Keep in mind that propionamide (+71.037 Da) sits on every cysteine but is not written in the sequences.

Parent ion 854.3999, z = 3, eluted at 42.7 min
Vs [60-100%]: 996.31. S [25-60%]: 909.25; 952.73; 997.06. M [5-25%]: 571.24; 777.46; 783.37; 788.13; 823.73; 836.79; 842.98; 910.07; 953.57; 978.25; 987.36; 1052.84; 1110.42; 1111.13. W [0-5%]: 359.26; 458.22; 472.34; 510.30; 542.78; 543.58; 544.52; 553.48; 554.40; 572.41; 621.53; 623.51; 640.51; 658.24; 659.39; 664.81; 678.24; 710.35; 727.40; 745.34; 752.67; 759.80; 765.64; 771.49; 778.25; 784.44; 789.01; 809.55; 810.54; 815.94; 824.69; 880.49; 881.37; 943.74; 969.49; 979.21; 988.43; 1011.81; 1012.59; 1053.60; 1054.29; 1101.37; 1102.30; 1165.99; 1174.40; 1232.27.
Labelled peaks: 621.53: y12++, 880.49: y17++, 909.25: y18++ +G, 952.73: y19++ +S, 996.31: y20++ +S, 1052.84: y21++ +L, 1110.42: y22++ +D, 783.37: y23+++ +Q, 571.24: b5+, 658.24: b6+ +S, 745.34: b7+ +S, 987.36: b10+ +GNA, 788.13: y15++ or y7+, 572.41: b5+ isotope, 988.43: b10+ isotope
Call: VDQDLSSGNAGYLTGASHEDLQAGR (prob. 0.99)
Molecular formula: C105H165N33O42 | Error: -0.4 ppm | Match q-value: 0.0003 | Observed mass: 2560.178 Da

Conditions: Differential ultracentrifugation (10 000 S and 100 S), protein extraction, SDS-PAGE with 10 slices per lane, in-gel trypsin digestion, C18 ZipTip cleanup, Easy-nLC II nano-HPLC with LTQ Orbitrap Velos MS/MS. Recorded for this sample: run type: fraction series; organism: Methanosaeta and Candidatus Velamenicoccus archaeovorus (enrichment culture); material: cells; medium: methanogenic medium with limonene as carbon source; extract: 10 000 S pellet (10kS cells); fraction: gel slice 10. Digestion enzyme: trypsin. Acquired on LTQ Orbitrap Velos with CID. MS2 resolution: low (0.5 m/z tolerance).